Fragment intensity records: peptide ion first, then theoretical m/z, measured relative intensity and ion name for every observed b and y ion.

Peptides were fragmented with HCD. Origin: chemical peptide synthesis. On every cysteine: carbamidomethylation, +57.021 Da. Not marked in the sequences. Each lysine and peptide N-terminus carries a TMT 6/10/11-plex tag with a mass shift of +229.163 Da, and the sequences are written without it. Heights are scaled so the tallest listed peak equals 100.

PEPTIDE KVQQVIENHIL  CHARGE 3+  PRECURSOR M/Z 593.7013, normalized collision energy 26
245.186 : 6 y(2)
382.245 : 2 y(3)
407.781 : 1 b(3)++
471.810 : 3 b(4)++
496.288 : 2 y(4)
521.345 : 9 b(5)++
577.887 : 10 b(6)++
642.408 : 25 b(7)++
699.429 : 100 b(8)++
767.959 : 28 b(9)++

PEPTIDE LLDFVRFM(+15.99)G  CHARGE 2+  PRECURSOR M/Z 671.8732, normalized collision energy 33
223.075 : 9 y(2)
343.254 : 46 b(1)
370.143 : 7 y(3)
456.338 : 16 b(2)
487.305 : 34 b(6)++
526.244 : 4 y(4)
560.839 : 7 b(7)++
571.365 : 100 b(3)
625.313 : 2 y(5)
634.357 : 7 b(8)++
718.434 : 29 b(4)
772.381 : 37 y(6)
817.502 : 16 b(5)
887.408 : 10 y(7)
1000.492 : 15 y(8)

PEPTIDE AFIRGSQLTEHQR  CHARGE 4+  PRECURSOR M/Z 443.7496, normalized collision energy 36
175.119 : 52 y(1)
220.622 : 19 y(3)++
301.207 : 15 b(1)
303.178 : 32 y(2)
335.667 : 3 y(5)++
359.234 : 8 b(4)++
431.261 : 24 b(6)++
442.241 : 2 y(11)+++
448.276 : 22 b(2)
495.290 : 100 b(7)++
528.265 : 3 y(9)++
551.832 : 14 b(8)++
561.360 : 7 b(3)
569.279 : 27 y(4)
602.356 : 9 b(9)++
666.877 : 8 b(10)++
670.327 : 24 y(5)
783.411 : 4 y(6)
861.514 : 2 b(6)
989.573 : 3 b(7)
1055.523 : 2 y(9)

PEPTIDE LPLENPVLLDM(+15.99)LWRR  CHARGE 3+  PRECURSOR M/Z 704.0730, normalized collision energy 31
175.119 : 29 y(1)
343.254 : 86 b(1)
389.213 : 71 y(5)++
682.434 : 43 b(4)
796.477 : 71 b(5)
884.482 : 100 y(14)++
968.550 : 14 b(14)++
1333.793 : 43 b(10)

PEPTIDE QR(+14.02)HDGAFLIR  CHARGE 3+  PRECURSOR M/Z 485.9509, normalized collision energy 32
120.081 : 10 immonium F
175.119 : 81 y(1)
264.676 : 24 b(2)++
288.203 : 8 y(2)
333.206 : 13 b(3)++
358.229 : 6 b(1)
390.719 : 100 b(4)++
401.287 : 7 y(3)
464.754 : 28 y(8)++
528.283 : 83 b(7)++
548.355 : 12 y(4)
584.825 : 99 b(8)++
619.393 : 5 y(5)
641.367 : 34 b(9)++
676.414 : 66 y(6)
791.441 : 31 y(7)
928.500 : 11 y(8)

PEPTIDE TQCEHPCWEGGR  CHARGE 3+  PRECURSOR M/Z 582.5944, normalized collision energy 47
175.119 : 48 y(1)
232.140 : 7 y(2)
289.162 : 90 y(3)
331.218 : 64 b(1)
382.661 : 2 y(6)++
418.204 : 35 y(4)
431.187 : 5 y(7)++
443.208 : 16 b(5)++
459.276 : 100 b(2)
491.734 : 2 b(6)++
571.750 : 2 b(7)++
604.284 : 51 y(5)
619.307 : 70 b(3)
748.350 : 62 b(4)
764.314 : 55 y(6)
861.367 : 58 y(7)
885.409 : 7 b(5)
998.426 : 4 y(8)
1127.469 : 1 y(9)

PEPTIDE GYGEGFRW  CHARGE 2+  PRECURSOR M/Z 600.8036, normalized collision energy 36
205.097 : 10 y(1)
287.192 : 10 b(1)
361.198 : 4 y(2)
450.255 : 9 b(2)
498.759 : 20 b(7)++
507.276 : 24 b(3)
508.267 : 100 y(3)
565.288 : 25 y(4)
636.319 : 40 b(4)
693.341 : 60 b(5)
694.331 : 11 y(5)
751.352 : 9 y(6)
840.409 : 25 b(6)
914.416 : 6 y(7)

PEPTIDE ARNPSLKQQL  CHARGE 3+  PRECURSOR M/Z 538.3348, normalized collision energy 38
132.102 : 33 y(1)
229.158 : 79 b(2)++
260.160 : 17 y(2)
286.179 : 100 b(3)++
301.207 : 29 b(1)
334.706 : 8 b(4)++
378.222 : 42 b(5)++
388.219 : 8 y(3)
434.764 : 12 b(6)++
457.308 : 12 b(2)
521.827 : 17 y(7)++
571.351 : 21 b(3)
613.393 : 46 b(7)++
656.899 : 12 y(9)++
668.404 : 12 b(4)
677.422 : 29 b(8)++
741.451 : 8 b(9)++
745.477 : 63 y(4)
858.561 : 29 y(5)
868.520 : 21 b(6)
1042.646 : 50 y(7)

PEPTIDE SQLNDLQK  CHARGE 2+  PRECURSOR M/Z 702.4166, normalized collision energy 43
317.202 : 84 b(1)
376.276 : 80 y(1)
445.261 : 93 b(2)
504.334 : 38 y(2)
558.345 : 30 b(3)
617.418 : 47 y(3)
672.388 : 23 b(4)
732.445 : 11 y(4)
787.415 : 100 b(5)
846.488 : 14 y(5)
900.499 : 15 b(6)
959.572 : 7 y(6)
1028.557 : 7 b(7)
1087.631 : 2 y(7)

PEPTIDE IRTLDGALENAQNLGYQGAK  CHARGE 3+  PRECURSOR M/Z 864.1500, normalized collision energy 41
250.181 : 2 b(2)++
300.705 : 2 b(3)++
343.254 : 12 b(1)
357.247 : 1 b(4)++
376.276 : 66 y(1)
414.761 : 63 b(5)++
443.271 : 11 b(6)++
447.313 : 30 y(2)
478.790 : 29 b(7)++
499.355 : 6 b(2)
504.334 : 100 y(3)
535.332 : 39 b(8)++
599.853 : 75 b(9)++
632.393 : 43 y(4)
656.875 : 92 b(10)++
692.393 : 41 b(11)++
713.487 : 3 b(4)
756.423 : 17 b(12)++
795.456 : 19 y(5)
813.444 : 14 b(13)++
828.514 : 60 b(5)
852.478 : 48 y(6)
885.536 : 7 b(6)
956.573 : 18 b(7)
965.562 : 9 y(7)
1069.657 : 9 b(8)
1079.605 : 5 y(8)
1198.699 : 12 b(9)
1207.663 : 2 y(9)
1312.742 : 8 b(10)
1383.779 : 3 b(11)

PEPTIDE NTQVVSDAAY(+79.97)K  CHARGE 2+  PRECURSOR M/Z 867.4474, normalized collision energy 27
344.213 : 24 b(1)
376.276 : 40 y(1)
445.261 : 22 b(2)
573.319 : 29 b(3)
619.305 : 17 y(2)
672.388 : 49 b(4)
690.343 : 11 y(3)
761.380 : 100 y(4)
771.456 : 48 b(5)
876.407 : 13 y(5)
963.439 : 40 y(6)
973.515 : 90 b(7)
1044.552 : 9 b(8)
1062.507 : 32 y(7)
1115.589 : 12 b(9)
1161.575 : 15 y(8)
1358.619 : 9 b(10)
1390.682 : 8 y(10)

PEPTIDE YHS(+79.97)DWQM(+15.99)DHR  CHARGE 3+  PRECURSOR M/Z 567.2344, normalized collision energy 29
175.119 : 23 y(1)
312.178 : 100 y(2)
351.653 : 4 y(5)++
393.234 : 4 b(1)
406.663 : 11 b(4)++
427.205 : 10 y(3)
444.693 : 20 y(6)++
499.702 : 6 b(5)++
502.206 : 3 y(7)++
530.292 : 8 b(2)
563.731 : 8 b(6)++
574.240 : 21 y(4)
694.763 : 11 b(8)++
702.299 : 12 y(5)
812.318 : 6 b(4)
888.378 : 9 y(6)
998.397 : 3 b(5)

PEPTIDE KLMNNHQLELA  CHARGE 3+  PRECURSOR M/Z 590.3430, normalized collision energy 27
203.139 : 29 y(2)
530.323 : 24 b(5)++
598.852 : 100 b(6)++
662.882 : 59 b(7)++
719.424 : 24 b(8)++
783.945 : 41 b(9)++